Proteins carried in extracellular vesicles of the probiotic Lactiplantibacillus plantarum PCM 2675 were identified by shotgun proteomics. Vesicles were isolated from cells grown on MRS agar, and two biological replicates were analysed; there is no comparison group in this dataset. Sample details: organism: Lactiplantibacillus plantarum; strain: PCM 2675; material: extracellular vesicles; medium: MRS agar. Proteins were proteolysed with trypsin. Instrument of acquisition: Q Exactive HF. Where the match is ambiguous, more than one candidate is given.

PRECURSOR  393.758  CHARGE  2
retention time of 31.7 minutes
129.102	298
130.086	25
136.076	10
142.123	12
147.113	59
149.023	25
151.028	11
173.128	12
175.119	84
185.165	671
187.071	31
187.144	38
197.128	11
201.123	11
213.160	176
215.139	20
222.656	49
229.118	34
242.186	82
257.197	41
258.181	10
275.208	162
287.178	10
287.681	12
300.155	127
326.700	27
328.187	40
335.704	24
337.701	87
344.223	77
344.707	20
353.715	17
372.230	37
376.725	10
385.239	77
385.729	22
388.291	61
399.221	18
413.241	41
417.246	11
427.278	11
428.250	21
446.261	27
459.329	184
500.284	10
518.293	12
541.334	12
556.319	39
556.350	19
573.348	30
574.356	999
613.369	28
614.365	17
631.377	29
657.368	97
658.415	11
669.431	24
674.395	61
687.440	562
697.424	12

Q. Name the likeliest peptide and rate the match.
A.
#1 VLDALKK [confident]

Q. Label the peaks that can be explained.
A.
  147.113 y1
  275.208 y2
  388.291 y3
  459.329 y4
  574.356 y5
  287.681 y5^2
  687.440 y6
  344.223 y6^2
  213.160 b2
  328.187 b3
  399.221 b4
  129.102 y1-H2O
  130.086 y1-NH3
  257.197 y2-H2O
  258.181 y2-NH3
  556.350 y5-H2O
  669.431 y6-H2O
  185.165 a2
  187.071 int(DA)
  201.123 int(LD-CO)
  229.118 int(LD)
  242.186 int(LK)
  300.155 int(LDA)
  413.241 int(LDAL)
  428.250 int(DALK)

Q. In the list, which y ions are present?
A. y1, y2, y3, y4, y5 and y6.

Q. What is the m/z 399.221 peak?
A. For m/z 399.221, the assignment is b4: the first 4 residues (VLDA), charge 1+.

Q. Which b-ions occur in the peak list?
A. b2, b3 and b4.

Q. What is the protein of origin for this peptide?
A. Foldase protein PrsA 1 (prsA1, Q88X05, Lactiplantibacillus plantarum), residues 155 to 161; number of other genes with the same peptide: 3.